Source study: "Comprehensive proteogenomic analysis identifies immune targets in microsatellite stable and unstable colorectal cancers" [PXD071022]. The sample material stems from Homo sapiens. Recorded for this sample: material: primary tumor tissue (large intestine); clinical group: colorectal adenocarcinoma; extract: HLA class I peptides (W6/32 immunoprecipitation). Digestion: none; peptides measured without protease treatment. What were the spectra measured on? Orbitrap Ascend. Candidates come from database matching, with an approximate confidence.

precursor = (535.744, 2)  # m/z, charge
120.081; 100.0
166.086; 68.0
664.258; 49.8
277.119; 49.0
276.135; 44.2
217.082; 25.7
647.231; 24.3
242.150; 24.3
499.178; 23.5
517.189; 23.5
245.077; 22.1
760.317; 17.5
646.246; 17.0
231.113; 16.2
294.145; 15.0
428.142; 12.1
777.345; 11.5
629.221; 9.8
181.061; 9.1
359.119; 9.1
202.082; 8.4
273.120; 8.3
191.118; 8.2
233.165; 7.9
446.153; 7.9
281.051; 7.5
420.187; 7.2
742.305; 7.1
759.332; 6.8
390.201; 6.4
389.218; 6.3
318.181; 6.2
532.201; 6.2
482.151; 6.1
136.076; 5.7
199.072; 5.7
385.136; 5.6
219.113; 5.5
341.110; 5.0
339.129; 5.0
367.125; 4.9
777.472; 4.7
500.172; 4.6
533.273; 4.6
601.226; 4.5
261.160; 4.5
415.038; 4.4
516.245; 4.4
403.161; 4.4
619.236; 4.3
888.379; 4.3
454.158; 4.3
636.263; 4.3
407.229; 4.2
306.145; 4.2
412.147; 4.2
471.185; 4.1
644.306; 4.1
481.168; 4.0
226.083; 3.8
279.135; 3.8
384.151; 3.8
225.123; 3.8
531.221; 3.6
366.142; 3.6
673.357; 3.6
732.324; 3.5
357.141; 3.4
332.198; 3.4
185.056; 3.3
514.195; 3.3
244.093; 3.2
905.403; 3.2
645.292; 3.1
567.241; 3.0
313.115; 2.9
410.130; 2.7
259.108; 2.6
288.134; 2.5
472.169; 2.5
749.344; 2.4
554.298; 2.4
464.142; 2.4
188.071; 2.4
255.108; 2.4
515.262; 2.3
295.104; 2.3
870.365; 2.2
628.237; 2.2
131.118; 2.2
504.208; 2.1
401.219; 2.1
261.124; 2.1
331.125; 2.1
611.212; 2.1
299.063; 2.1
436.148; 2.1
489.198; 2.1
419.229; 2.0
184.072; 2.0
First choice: DENSAFLQF
Chance of being right: 0.99
Next best: nothing close
Modified residues: none | Elemental formula: C48H67N11O17 | Calculated mass: 1069.4716 Da | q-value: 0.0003 | Order not shown by the fragments: D1-E2
Annotation: 120.081 -> imm(F), 166.086 -> y1, 184.072 -> NS-H2O internal, 191.118 -> AF-CO internal, 202.082 -> NS internal, 217.082 -> a2, 219.113 -> AF internal, 226.083 -> EN-H2O internal, 233.165 -> FL-CO internal, 242.150 -> LQ internal, 244.093 -> EN internal, 245.077 -> b2, 255.108 -> NSA-H2O internal, 261.160 -> FL internal, 273.120 -> NSA internal, 276.135 -> y2-H2O, 277.119 -> y2-NH3, 288.134 -> SAF-H2O internal, 294.145 -> y2, 306.145 -> SAF internal, 331.125 -> a3, 332.198 -> AFL internal, 341.110 -> b3-H2O, 359.119 -> b3, 389.218 -> y3-H2O, 390.201 -> y3-NH3, 407.229 -> y3, 419.229 -> SAFL internal, 420.187 -> NSAF internal, 428.142 -> b4-H2O, 446.153 -> b4, 489.198 -> a5, 499.178 -> b5-H2O, 517.189 -> b5, 554.298 -> y4, 636.263 -> a6, 646.246 -> b6-H2O, 647.231 -> b6-NH3, 664.258 -> b6, 749.344 -> a7, 759.332 -> b7-H2O, 760.317 -> b7-NH3, 777.345 -> b7, 888.379 -> b8-NH3, 905.403 -> b8